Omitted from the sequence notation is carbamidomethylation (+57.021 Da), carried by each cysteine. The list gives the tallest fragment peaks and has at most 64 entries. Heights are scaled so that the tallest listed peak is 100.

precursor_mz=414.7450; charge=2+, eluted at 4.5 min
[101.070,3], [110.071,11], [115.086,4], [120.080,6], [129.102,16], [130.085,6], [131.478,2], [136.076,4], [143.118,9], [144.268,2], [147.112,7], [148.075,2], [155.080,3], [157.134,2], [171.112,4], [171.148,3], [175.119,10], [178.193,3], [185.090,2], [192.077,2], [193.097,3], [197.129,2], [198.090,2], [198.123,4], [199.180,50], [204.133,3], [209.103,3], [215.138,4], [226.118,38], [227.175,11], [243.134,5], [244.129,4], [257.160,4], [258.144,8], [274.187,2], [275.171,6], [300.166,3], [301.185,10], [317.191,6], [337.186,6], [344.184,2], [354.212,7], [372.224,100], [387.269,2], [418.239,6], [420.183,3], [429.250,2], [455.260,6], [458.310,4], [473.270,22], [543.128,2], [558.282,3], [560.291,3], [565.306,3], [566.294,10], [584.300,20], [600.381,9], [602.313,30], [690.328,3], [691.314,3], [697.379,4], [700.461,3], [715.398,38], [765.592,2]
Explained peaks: 147.11 y1+; 275.17 y2+; 372.22 y3+; 473.27 y4+; 602.31 y5+; 715.40 y6+; 227.18 b2+; 129.10 y1-H2O+; 130.09 y1-NH3+; 257.16 y2-H2O+; 258.14 y2-NH3+; 354.21 y3-H2O+; 455.26 y4-H2O+; 584.30 y5-H2O+; 199.18 a2+; 198.12 PQ-CO internal; 215.14 LE-CO internal; 226.12 PQ internal; 243.13 LE internal; 101.07 Q immonium
Sequence: ILETPQK
Reliability: 99%
Modifications: none
Elemental formula: C37H65N9O12
Error: +0.2 ppm

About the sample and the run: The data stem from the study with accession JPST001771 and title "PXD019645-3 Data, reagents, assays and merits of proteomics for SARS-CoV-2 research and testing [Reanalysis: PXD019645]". Recorded for this sample: material: cells. The sample was digested using trypsin. The instrument was Orbitrap Fusion Lumos.